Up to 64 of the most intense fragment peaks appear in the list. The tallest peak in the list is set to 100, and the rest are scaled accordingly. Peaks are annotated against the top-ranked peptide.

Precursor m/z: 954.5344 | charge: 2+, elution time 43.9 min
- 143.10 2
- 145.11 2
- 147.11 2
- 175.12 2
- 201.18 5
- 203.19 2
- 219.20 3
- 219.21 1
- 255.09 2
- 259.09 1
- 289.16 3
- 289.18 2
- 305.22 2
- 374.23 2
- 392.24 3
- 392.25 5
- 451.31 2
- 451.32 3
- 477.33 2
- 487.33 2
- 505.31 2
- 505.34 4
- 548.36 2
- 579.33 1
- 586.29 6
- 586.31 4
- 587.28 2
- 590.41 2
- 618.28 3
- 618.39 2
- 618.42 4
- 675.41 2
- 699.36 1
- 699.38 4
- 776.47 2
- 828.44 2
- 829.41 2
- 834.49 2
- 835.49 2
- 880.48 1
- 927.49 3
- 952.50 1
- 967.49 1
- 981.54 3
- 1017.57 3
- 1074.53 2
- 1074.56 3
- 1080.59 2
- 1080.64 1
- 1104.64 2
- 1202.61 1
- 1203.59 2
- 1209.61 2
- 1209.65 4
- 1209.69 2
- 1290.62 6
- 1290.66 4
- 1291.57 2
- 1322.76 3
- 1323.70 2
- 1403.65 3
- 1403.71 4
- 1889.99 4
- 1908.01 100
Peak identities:
289.16  y2
586.29  y5
699.38  y6
828.44  y7
927.49  y8
1074.56  y9
1203.59  y10
1290.62  y11
1403.71  y12
392.25  b1
505.34  b2
618.42  b3
834.49  b5
981.54  b6
1080.64  b7
1209.65  b8
1322.76  b9
477.33  a2
590.41  a3
Possible peptides: {"(+304.21)-SLLSEFVEIPAENR": "near certain, 99%"}
Mods: an iTRAQ 8-plex tag on the N-terminus
Chemical formula: C78[13C]7H138N21[15N]O27
Theoretical neutral mass: 1907.0307 Da
Mass error: +12.3 ppm
Explained intensity: 24%
Cleavages seen: 10 of 13
Organism: Arachis hypogaea
Precursor neutral mass: 1907.054 Da

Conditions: In terms of species, the sample is from Arachis hypogaea. Recorded for this sample: run type: fraction series; material: shell; extract: high-pH reversed-phase peptide fraction; itraq channels: mixed treatment conditions. Protease used: trypsin. The mass spectrometer used for acquisition was TripleTOF 5600.